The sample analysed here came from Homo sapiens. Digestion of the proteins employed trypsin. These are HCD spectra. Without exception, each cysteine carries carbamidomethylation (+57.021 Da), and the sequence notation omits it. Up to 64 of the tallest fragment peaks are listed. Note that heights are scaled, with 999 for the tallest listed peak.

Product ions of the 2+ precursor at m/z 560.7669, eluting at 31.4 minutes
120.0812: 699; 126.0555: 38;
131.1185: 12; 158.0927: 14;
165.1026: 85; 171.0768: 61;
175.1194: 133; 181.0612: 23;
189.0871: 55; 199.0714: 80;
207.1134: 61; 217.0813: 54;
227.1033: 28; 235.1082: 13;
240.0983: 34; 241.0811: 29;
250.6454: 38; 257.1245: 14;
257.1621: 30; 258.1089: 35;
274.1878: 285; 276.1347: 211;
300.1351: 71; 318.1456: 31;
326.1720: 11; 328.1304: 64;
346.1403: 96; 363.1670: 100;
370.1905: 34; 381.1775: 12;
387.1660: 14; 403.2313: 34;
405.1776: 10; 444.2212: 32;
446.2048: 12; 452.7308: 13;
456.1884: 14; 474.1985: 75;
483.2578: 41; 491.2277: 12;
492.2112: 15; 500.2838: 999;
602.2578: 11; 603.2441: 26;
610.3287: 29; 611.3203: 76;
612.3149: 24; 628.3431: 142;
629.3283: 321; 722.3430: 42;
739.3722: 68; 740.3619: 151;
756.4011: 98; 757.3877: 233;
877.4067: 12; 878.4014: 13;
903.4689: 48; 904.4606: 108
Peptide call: ESFQQ[Deamidated]PEVR 0.95
Modifications: deamidation on Q5 | Calculated monoisotopic mass: 1119.5197 Da | Error: -0.4 ppm | Protein: NAD-capped RNA hydrolase NUDT12 (NUDT12, Q9BQG2) | Residues: 167-175 | Measured neutral mass: 1119.519 Da | Order taken from the database: E1-S2
Fragment matches: 120.0812 = immonium F | 158.0927 = y1-NH3 | 175.1194 = y1 | 189.0871 = a2 | 199.0714 = b2-H2O | 207.1134 = int. SF-CO | 217.0813 = b2 | 227.1033 = int. Q[Deamidated]P | 235.1082 = int. SF | 250.6454 = y4++ | 257.1621 = y2-NH3 | 258.1089 = int. QQ[Deamidated] | 274.1878 = y2 | 276.1347 = int. FQ | 326.1720 = int. PEV | 346.1403 = b3-H2O | 363.1670 = int. SFQ | 370.1905 = y6-H2O++ | 403.2313 = y3 | 405.1776 = int. FQQ[Deamidated] | 444.2212 = y7-NH3++ | 452.7308 = y7++ | 474.1985 = b4-H2O | 483.2578 = y4-NH3 | 492.2112 = b4 | 500.2838 = y4 | 603.2441 = b5-H2O | 611.3203 = y5-H2O | 629.3283 = y5 | 739.3722 = y6-H2O | 740.3619 = y6-NH3 | 757.3877 = y6 | 904.4606 = y7